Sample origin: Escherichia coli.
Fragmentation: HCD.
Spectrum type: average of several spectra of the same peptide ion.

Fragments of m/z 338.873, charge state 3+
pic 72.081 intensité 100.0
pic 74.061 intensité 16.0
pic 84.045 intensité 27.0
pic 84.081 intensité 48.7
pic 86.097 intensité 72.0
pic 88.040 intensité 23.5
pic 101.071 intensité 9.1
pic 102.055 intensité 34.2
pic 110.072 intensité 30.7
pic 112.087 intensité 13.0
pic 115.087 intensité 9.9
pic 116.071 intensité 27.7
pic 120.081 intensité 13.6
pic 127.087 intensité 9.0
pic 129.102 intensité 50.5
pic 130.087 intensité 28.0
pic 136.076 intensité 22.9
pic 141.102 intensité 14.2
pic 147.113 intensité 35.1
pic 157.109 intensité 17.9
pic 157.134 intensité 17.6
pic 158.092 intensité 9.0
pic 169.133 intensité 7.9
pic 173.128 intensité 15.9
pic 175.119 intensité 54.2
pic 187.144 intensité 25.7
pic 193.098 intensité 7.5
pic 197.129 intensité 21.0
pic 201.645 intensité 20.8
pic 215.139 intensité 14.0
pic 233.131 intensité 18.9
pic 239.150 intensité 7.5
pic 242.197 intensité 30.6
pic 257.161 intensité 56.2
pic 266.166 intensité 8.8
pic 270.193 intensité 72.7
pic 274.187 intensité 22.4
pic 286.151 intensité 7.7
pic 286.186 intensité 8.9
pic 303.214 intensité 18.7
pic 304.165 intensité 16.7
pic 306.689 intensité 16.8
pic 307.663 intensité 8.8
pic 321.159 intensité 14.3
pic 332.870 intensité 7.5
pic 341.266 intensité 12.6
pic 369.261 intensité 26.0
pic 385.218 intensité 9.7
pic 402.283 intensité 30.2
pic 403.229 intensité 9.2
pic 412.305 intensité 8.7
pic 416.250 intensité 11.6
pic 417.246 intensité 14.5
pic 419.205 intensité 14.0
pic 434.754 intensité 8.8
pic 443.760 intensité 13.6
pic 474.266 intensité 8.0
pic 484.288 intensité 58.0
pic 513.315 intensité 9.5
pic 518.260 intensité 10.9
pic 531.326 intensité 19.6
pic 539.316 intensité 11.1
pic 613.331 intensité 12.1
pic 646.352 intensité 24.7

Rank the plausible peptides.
{"RIVDEVRK": "almost certain"}

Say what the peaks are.
72.081 imm V, 74.061 y1^2, 84.045 imm E-H2O, 84.081 imm K-NH3, 86.097 imm L/I, 88.040 imm D, 102.055 imm E, 112.087 imm R-NH3, 127.087 b2-NH3^2, 129.102 y1-H2O, 130.087 y1-NH3, 147.113 y1, 201.645 y3^2, 242.197 a2, 257.161 y4-H2O^2, 266.166 y4^2, 270.193 b2, 286.186 y2-NH3, 303.214 y2, 332.870 p-H2O^3, 341.266 a3, 369.261 b3, 385.218 internal EVR, 402.283 y3, 434.754 b7^2, 484.288 b4, 513.315 y4-H2O, 531.326 y4, 613.331 b5, 646.352 y5